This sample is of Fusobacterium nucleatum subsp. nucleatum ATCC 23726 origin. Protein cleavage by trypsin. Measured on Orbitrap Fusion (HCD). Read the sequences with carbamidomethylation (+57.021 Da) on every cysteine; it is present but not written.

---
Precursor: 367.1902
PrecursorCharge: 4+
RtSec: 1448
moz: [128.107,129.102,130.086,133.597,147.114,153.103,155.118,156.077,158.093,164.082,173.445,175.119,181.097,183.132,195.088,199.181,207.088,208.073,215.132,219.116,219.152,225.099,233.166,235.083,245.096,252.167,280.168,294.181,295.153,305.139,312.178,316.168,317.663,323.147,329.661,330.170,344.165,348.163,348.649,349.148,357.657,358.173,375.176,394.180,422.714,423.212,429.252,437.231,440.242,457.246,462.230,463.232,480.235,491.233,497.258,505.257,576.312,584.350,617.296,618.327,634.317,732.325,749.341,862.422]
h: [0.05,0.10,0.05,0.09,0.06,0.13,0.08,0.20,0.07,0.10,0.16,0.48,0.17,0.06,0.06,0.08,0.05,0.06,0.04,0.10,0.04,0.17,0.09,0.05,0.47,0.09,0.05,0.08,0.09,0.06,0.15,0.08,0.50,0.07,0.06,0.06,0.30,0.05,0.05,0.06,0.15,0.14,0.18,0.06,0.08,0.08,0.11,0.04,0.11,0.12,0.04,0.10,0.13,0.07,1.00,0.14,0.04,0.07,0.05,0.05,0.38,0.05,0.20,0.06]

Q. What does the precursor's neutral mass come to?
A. 1464.732 Da, where the mass equals 4 times (m/z − 1.00728).

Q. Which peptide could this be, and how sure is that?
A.
#1 IPM[+15.9949]VFLN[+0.9840]HGQHR - 95%

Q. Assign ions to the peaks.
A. 497.258 -> y4+, 317.663 -> y5++, 175.119 -> y1+, 245.096 -> int(PM[+15.9949]), 634.317 -> y5+, 344.165 -> int(PM[+15.9949]V), 749.341 -> y6+, 375.176 -> y6++, 312.178 -> y2+, 505.257 -> y8++, 358.173 -> b3+, 480.235 -> y4-NH3+, 457.246 -> b4+, 429.252 -> a4+, 440.242 -> y3+, 295.153 -> y2-NH3+, 423.212 -> y3-NH3+, 294.181 -> b3-CH4SO+, 491.233 -> int(PM[+15.9949]VF), 323.147 -> int(HGQ), 158.093 -> y1-NH3+, 394.180 -> int(M[+15.9949]VF), 195.088 -> int(HG), 862.422 -> y7+, 732.325 -> y6-NH3+, 617.296 -> y5-NH3+

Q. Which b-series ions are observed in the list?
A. b3 and b4.